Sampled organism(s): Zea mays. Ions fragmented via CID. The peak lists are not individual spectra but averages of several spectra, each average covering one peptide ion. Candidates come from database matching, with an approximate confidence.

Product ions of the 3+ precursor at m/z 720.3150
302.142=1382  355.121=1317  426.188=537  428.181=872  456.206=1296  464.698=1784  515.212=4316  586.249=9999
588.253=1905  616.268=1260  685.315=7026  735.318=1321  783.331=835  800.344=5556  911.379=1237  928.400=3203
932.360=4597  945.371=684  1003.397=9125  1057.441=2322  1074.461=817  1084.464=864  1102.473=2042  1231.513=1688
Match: LMGAQDGSGDAVEQDVASSNAH
Confidence: 0.99
Other contenders: none
Modifications: none; Formula: C85H135N27O37S; Backbone bonds with an ion: 11 of 21; From protein: Sucrose-phosphate synthase (SPS, P31927); Protein positions: 898-919; Species: Zea mays; Residues whose order the peaks leave open: L1-G3, A4-D6, G7-D10, S19-H22
Identified fragments: 586.249 y6 | 1003.397 b11 | 685.315 y7 | 800.344 y8 | 932.360 b10 | 515.212 y5 | 928.400 y9 | 1057.441 y10 | 1102.473 b12 | 464.698 y9^2+ | 1231.513 b13 | 302.142 b3 | 616.268 b6 | 911.379 y9-NH3 | 428.181 y4 | 1084.464 b12-H2O | 783.331 y8-NH3 | 1074.461 a12